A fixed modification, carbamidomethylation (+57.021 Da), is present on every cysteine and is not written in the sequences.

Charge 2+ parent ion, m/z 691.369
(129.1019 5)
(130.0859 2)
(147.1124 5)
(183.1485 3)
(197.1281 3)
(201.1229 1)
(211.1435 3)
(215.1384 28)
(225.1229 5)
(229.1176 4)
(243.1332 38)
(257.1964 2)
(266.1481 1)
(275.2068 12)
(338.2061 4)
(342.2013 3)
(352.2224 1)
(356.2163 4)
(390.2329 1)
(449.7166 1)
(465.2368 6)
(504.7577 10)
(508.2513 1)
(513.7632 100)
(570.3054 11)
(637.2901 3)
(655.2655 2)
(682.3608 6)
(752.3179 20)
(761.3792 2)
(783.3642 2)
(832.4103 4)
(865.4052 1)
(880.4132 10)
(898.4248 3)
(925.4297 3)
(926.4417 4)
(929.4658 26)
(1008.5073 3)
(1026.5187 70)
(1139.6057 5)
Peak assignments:
129.1019 → y1-H2O
130.0859 → y1-NH3
147.1124 → y1
183.1485 → LP-CO internal
211.1435 → LP internal
215.1384 → a2
225.1229 → b2-H2O
243.1332 → b2
257.1964 → y2-H2O
266.1481 → PPA internal
275.2068 → y2
338.2061 → b3-H2O
356.2163 → b3
390.2329 → y3
465.2368 → y8^2
504.7577 → y9-H2O^2
508.2513 → PPANQ internal
513.7632 → y9^2
570.3054 → y10^2
637.2901 → PPANQE internal
655.2655 → PANQED internal
682.3608 → precursor-H2O^2
761.3792 → y6
832.4103 → y7
929.4658 → y8
1008.5073 → y9-H2O
1026.5187 → y9
1139.6057 → y10
First choice: EILPPANQEDKK - confident
Mods: none | Theoretical neutral mass: 1380.7249 Da | Bonds covered: 8 of 11 | Organism: Homo sapiens | Order not fixed by the main ion series: E1-I2, N7-E9

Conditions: Sample: Homo sapiens. The technique used to fragment the peptides was HCD.